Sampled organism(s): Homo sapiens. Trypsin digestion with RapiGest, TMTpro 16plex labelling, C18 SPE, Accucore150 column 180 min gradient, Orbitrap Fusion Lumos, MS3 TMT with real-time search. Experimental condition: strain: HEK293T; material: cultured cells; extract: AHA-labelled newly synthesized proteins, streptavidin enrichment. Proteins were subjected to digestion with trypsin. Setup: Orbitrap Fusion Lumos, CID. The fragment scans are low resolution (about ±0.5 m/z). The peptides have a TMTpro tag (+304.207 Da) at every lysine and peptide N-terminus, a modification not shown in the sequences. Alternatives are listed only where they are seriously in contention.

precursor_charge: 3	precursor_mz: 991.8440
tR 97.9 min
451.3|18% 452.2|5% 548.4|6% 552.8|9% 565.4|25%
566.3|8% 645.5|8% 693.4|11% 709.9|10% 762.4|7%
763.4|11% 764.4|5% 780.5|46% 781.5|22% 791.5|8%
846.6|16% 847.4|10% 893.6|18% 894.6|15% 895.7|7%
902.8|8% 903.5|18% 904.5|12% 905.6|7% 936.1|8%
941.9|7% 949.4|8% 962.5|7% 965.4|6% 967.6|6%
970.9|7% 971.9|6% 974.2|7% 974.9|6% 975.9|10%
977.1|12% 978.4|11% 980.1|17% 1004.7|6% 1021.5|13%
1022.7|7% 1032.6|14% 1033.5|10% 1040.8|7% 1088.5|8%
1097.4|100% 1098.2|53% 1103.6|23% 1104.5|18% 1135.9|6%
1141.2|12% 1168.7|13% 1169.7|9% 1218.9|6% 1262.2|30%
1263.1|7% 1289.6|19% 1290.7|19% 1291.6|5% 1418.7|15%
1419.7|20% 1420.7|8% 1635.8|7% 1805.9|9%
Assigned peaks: 451.3 y1 +K; 565.4 y2 +N; 693.4 y3 +Q; 780.5 y4 +S; 893.6 y5 +I; 1021.5 y6 +Q; 1168.7 y7 +F; 791.5 b4; 552.8 b7^2 +LQ[+0.9840]A; 1290.7 b8 +W; 1419.7 b9 +E; 1635.8 b11 +SE; 1805.9 b13 +GL; 903.5 b13^2; 977.1 b14^2 +F; 1097.4 b16^2 +QI; 1141.2 b17^2 +S; 1262.2 b19^2 +QN; 762.4 y4-H2O; 1088.5 b16-H2O^2; 763.4 y4-NH3 or a4; 452.2 y1 iso1; 566.3 y2 iso1; 781.5 y4 iso1; 1022.7 y6 iso1; 1169.7 y7 iso1; 1291.6 b8 iso1; 1420.7 b9 iso1
Best candidate: DQDQLQ[+0.9840]AWESEGLFQISQNK
How sure: likely, 70%
Other contenders: DQDQ[+0.9840]LQAWESEGLFQISQNK - long shot, 5%; something else - long shot, 25%
The site of the modification is ambiguous.
Precursor neutral mass: 2972.510 Da